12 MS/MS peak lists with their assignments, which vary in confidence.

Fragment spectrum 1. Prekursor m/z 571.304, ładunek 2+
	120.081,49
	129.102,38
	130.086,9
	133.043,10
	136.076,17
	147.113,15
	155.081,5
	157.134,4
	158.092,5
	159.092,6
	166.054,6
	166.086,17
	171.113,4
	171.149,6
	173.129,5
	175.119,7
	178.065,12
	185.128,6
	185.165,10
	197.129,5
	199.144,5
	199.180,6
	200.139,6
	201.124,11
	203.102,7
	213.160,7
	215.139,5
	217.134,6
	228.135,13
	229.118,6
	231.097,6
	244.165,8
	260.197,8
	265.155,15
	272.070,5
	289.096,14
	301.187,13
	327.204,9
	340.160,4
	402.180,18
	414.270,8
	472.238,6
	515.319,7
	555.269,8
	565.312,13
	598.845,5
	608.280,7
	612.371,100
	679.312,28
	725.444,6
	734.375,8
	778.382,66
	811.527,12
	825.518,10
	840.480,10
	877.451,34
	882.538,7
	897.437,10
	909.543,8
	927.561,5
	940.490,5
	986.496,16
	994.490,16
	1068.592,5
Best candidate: AHDNGLAVVVF (confidence 0.99)
Fragment annotation:
F immonium	120.081
y(1)	166.086
y(2)	265.155
b(7)(2+)	340.160
b(6)	608.280
b(7)	679.312
b(8)	778.382
b(9)	877.451

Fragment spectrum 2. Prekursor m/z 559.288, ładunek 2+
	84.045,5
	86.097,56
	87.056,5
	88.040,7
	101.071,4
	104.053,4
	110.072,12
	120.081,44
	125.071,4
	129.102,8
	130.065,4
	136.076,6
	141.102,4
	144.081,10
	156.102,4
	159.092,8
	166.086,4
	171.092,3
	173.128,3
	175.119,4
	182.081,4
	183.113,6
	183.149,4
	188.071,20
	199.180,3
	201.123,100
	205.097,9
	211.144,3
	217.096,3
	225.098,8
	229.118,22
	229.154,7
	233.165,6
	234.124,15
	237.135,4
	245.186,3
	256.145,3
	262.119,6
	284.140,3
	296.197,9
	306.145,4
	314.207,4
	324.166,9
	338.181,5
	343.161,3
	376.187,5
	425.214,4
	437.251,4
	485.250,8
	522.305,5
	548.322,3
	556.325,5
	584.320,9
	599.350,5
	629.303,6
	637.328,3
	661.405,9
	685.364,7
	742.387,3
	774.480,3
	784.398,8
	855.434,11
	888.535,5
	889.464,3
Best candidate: DIFISHVTW (confidence 0.60); alternatively something else (confidence 0.40)
Fragment annotation:
L/I immonium	86.097
a(1)	88.040
H immonium	110.072
F immonium	120.081
W immonium	159.092
a(2)	201.123
y(1)	205.097
int SH	225.098
b(2)	229.118
int HV	237.135
y(2)	306.145
int SHV	324.166
int ISH	338.181
b(3)	376.187
int SHVT	425.214
int ISHV	437.251
int FISH	485.250
y(5)	629.303
y(6)	742.387
y(7)	889.464

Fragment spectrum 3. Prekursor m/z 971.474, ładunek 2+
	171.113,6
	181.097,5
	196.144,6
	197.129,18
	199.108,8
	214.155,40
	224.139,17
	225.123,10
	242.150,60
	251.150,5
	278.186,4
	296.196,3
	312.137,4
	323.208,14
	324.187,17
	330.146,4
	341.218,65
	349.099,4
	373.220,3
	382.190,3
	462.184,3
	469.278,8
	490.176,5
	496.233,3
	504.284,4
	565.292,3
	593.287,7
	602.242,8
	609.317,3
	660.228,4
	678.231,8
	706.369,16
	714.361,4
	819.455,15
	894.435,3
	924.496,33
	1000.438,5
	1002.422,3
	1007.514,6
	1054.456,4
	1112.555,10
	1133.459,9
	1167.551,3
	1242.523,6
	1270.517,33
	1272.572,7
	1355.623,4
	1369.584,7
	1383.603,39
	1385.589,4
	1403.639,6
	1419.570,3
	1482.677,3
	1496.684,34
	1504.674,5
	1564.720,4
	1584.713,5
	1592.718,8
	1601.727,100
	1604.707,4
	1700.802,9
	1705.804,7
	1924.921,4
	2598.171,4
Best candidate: QLVPTMC[+57.0215]GMPLNMHLIS (confidence 0.99)
Fragment annotation:
int PT-CO	171.113
int PT-H2O	181.097
int VP	197.129
int PT	199.108
a(2)	214.155
b(2)-H2O	224.139
b(2)-NH3	225.123
b(2)	242.150
int HL	251.150
int PTM-H2O	312.137
b(3)-H2O	323.208
b(3)-NH3	324.187
int PTM	330.146
b(3)	341.218
int MC[+57.0215]G	349.099
int MHL	382.190
y(4)	469.278
int PTMC[+57.0215]	490.176
int LNMH	496.233
int PLNMH	593.287
int PLNMHL	706.369
y(6)	714.361
y(8)	924.496
b(9)-H2O	1000.438
y(10)	1112.555
y(11)	1272.572
y(12)	1403.639
y(13)	1504.674
y(14)-NH3	1584.713
b(14)-H2O	1592.718
y(14)	1601.727
y(15)	1700.802
b(15)-H2O	1705.804

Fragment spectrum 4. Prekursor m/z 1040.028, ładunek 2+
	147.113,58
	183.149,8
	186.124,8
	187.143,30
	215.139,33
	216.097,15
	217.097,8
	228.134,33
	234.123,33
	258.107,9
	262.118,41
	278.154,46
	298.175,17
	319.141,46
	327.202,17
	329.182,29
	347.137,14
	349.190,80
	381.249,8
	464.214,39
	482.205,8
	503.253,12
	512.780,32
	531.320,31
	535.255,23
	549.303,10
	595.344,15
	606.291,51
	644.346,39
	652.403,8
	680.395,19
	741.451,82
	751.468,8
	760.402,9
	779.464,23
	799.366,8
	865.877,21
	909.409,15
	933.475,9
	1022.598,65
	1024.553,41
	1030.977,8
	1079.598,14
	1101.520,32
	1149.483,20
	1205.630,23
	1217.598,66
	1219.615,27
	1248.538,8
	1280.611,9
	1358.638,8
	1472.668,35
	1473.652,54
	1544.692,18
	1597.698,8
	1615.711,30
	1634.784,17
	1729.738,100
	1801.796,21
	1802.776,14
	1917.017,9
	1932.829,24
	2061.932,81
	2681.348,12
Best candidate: TINVEDVNDNRPYFLAAK (confidence 0.30); alternatively something else (confidence 0.70)
Fragment annotation:
y(1)	147.113
a(2)	187.143
b(2)	215.139
b(3)	329.182
y(9)	1079.598
y(14)-NH3	1634.784

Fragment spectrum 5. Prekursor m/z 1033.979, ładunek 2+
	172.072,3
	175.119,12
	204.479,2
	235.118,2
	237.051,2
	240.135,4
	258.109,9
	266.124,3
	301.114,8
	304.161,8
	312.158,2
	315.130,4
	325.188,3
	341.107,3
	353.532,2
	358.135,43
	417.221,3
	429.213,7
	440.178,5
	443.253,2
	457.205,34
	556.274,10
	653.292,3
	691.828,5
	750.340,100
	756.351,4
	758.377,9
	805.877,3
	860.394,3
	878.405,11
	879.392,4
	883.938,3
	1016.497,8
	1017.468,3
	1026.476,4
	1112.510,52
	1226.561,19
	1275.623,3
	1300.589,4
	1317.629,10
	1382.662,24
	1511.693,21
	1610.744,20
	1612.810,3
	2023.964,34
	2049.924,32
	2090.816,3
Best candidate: [+43.0058]-GAEGVVEGVNPHQPGYEER (confidence 0.80); alternatively something else (confidence 0.20)
Fragment annotation:
b(2)	172.072
y(1)	175.119
int PH	235.118
int AEG	258.109
int HQ	266.124
b(3)	301.114
y(2)	304.161
b(4)	358.135
a(5)	429.213
b(5)	457.205
b(6)	556.274
y(5)	653.292
y(12)(2+)	691.828
y(6)	750.340
y(13)(2+)	756.351
y(14)(2+)	805.877
y(7)-H2O	860.394
y(7)	878.405
y(16)(2+)	883.938
y(9)	1112.510
y(10)	1226.561
b(13)-NH3	1300.589
b(13)	1317.629
y(12)	1382.662
y(13)	1511.693
y(14)	1610.744

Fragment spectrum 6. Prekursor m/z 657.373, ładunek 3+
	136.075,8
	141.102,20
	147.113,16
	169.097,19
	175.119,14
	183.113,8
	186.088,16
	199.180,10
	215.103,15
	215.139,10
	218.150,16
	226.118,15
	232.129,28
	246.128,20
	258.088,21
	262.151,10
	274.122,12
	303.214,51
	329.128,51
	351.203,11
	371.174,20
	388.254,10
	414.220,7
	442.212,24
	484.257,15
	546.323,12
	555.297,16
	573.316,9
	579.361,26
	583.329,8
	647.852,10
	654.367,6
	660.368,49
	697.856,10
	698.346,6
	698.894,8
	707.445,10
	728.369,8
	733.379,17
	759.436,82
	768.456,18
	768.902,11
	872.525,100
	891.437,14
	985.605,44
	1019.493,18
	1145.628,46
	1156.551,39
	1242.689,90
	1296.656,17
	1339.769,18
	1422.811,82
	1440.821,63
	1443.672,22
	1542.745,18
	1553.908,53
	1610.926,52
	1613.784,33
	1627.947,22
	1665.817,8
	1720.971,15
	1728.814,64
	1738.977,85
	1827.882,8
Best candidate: TKLHVKPSISTFTLGQVN (confidence 0.90)
Fragment annotation:
y(2)-NH3	215.103
y(2)	232.129
b(5)	579.361
b(14)-H2O(2+)	768.456
b(12)	1339.769
b(13)-H2O	1422.811
b(13)	1440.821
b(14)	1553.908
b(15)	1610.926
b(16)-H2O	1720.971
b(16)	1738.977

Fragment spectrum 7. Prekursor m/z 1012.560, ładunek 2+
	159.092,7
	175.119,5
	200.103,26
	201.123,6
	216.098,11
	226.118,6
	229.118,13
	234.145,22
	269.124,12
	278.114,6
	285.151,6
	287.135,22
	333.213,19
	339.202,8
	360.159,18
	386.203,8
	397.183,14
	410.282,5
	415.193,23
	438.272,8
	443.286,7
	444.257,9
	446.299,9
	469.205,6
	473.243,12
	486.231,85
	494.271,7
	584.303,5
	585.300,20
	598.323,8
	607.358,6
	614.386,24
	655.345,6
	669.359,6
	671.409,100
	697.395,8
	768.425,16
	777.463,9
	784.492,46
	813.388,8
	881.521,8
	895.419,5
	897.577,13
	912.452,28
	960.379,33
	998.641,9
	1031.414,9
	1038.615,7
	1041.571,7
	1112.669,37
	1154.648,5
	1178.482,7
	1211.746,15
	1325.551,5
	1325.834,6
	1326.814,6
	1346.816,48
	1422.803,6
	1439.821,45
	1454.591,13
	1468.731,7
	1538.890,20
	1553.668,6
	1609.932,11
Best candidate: [+43.0058]-GVSQAVNNVNTIIGPALVSK (confidence 0.85); alternatively something else (confidence 0.15)
Fragment annotation:
b(2)	200.103
int SQ	216.098
int GPA	226.118
y(2)	234.145
b(3)-H2O	269.124
b(3)	287.135
y(3)	333.213
int IGPA	339.202
int VSQA	386.203
b(4)-H2O	397.183
b(4)	415.193
y(4)	446.299
b(5)-NH3	469.205
b(5)	486.231
b(6)	585.300
y(6)	614.386
y(7)	671.409
y(8)	784.492
b(8)	813.388
b(9)-NH3	895.419
y(9)	897.577
b(9)	912.452
y(11)	1112.669
y(12)	1211.746
y(14)-NH3	1422.803
y(14)	1439.821
y(15)	1538.890
y(16)	1609.932

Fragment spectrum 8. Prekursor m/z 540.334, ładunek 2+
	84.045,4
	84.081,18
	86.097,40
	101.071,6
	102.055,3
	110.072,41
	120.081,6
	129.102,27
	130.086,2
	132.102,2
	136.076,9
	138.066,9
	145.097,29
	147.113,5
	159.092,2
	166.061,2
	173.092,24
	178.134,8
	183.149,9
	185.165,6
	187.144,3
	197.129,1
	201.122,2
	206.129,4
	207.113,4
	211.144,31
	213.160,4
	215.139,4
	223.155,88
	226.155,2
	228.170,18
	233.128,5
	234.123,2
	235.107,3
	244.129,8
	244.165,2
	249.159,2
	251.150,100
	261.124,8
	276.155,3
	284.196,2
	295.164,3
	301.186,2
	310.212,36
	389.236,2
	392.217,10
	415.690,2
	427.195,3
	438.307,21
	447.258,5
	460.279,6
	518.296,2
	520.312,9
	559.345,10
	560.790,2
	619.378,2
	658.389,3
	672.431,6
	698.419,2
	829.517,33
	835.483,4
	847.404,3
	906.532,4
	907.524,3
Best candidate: HLPLVKPYL (confidence 0.99)
Fragment annotation:
K-NH3 immonium	84.081
L/I immonium	86.097
H immonium	110.072
y(1)	132.102
Y immonium	136.076
int LP-CO	183.149
int LV-CO	185.165
int LP	211.144
int LV	213.160
a(2)	223.155
int KP	226.155
int VK	228.170
int PY-CO	233.128
b(2)	251.150
int PY	261.124
y(2)	295.164
int PLV	310.212
y(3)	392.217
int PLVK	438.307
y(4)	520.312
y(5)	619.378
int PLVKPY	698.419
y(7)	829.517

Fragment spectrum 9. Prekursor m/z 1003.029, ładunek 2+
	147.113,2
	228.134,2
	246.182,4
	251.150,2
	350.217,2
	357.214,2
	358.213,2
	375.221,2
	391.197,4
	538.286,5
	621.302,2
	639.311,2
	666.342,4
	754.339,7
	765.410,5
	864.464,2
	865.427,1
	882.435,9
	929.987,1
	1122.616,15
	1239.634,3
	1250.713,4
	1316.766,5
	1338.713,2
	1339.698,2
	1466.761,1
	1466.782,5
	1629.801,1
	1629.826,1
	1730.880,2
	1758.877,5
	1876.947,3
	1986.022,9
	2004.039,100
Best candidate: KFDFTDKPFIVQYEVK with an M+1 precursor (confidence 0.99)
Fragment annotation:
y(1)	147.113
y(2)	246.182
y(3)-H2O	357.214
int PFI	358.213
y(3)	375.221
b(3)	391.197
y(4)	538.286
b(5)-H2O	621.302
b(5)	639.311
y(5)	666.342
b(6)	754.339
y(6)	765.410
b(7)	882.435
y(9)	1122.616
b(10)	1239.634
y(10)	1250.713
b(11)	1338.713
b(12)	1466.761
y(12)	1466.782
b(13)	1629.826
a(14)	1730.880
b(14)	1758.877
parent	2004.039

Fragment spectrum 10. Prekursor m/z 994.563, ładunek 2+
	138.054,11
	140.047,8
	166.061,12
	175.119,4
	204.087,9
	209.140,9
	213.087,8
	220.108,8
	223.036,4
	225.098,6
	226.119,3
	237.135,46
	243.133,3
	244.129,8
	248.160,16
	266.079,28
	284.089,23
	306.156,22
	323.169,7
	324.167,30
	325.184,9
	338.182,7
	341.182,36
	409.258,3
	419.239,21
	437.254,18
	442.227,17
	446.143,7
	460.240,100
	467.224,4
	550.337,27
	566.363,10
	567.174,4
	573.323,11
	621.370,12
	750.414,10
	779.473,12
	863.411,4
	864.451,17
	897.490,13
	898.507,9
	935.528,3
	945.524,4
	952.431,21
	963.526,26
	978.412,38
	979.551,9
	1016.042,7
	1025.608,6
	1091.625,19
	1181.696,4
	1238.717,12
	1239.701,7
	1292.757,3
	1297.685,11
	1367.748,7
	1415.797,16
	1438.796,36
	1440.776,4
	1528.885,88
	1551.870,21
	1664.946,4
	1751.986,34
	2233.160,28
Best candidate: VHSIIAEGGVKPNIIPDKT (confidence 0.99)
Fragment annotation:
a(2)	209.140
int PD	213.087
int HS	225.098
b(2)	237.135
int DK	244.129
y(2)	248.160
b(3)-H2O	306.156
b(3)	324.167
int PNI	325.184
int HSI	338.182
int PDK	341.182
a(4)	409.258
b(4)-H2O	419.239
b(4)	437.254
y(4)-H2O	442.227
y(4)	460.240
b(5)	550.337
y(5)	573.323
b(6)	621.370
b(7)	750.414
b(9)	864.451
a(10)	935.528
b(10)-H2O	945.524
b(10)	963.526
y(9)	1025.608
b(11)	1091.625
y(11)	1181.696
y(12)	1238.717
y(13)	1367.748
b(14)	1415.797
y(14)	1438.796
b(15)	1528.885
y(15)	1551.870
y(16)	1664.946
y(17)	1751.986

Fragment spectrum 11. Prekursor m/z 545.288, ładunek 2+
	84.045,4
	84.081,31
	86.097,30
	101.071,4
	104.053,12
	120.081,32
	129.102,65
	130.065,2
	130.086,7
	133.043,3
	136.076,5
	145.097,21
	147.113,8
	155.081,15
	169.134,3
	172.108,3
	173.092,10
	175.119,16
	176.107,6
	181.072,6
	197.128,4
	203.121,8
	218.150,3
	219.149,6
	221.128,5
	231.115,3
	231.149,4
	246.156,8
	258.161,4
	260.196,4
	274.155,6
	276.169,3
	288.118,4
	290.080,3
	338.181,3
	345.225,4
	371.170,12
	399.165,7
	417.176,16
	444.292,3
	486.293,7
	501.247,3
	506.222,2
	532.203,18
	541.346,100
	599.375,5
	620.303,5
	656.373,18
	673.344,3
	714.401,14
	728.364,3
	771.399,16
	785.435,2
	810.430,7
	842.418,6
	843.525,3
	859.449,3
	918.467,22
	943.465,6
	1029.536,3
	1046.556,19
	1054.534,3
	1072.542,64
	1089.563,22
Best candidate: [+43.0058]-KFDDPVVAR (confidence 0.90)
Fragment annotation:
K-NH3 immonium	84.081
F immonium	120.081
b(1)	172.108
y(1)	175.119
y(2)	246.156
y(3)	345.225
b(3)-NH3	417.176
y(4)	444.292
b(4)-NH3	532.203
y(5)	541.346
y(6)	656.373
y(7)	771.399
y(8)	918.467
parent	1089.563

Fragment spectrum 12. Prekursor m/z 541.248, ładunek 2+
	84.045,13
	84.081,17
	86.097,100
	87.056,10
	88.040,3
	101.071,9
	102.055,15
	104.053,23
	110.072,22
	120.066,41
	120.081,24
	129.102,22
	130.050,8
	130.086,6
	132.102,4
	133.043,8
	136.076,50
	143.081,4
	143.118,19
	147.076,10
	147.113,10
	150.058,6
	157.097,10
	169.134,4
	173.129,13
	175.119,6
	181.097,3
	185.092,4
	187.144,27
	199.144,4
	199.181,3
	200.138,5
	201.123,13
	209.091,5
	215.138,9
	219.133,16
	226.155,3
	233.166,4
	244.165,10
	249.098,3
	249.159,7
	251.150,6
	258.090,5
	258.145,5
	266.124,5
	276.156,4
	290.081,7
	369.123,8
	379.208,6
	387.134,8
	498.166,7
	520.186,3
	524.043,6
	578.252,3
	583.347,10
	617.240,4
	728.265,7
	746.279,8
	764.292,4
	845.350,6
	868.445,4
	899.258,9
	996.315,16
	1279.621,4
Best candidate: EPC[+57.0215]EFTVVT (confidence 0.99)
Fragment annotation:
E-H2O immonium	84.045
a(1)	102.055
y(1)	120.066
F immonium	120.081
C(cam) immonium	133.043
y(2)-H2O	201.123
b(2)-H2O	209.091
y(2)	219.133
b(3)-H2O	369.123
b(3)	387.134
b(4)-H2O	498.166
b(6)-H2O	746.279
b(6)	764.292
b(7)-H2O	845.350

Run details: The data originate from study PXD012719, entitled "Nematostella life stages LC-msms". Sample origin: Nematostella vectensis. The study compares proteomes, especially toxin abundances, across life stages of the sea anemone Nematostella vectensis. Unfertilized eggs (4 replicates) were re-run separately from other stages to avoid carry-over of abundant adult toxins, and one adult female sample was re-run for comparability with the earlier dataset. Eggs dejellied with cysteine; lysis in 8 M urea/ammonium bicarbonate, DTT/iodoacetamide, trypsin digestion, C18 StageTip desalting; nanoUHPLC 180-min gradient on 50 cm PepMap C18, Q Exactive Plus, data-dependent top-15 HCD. Digest: trypsin. Note that fragments of known charge are reported as if singly charged.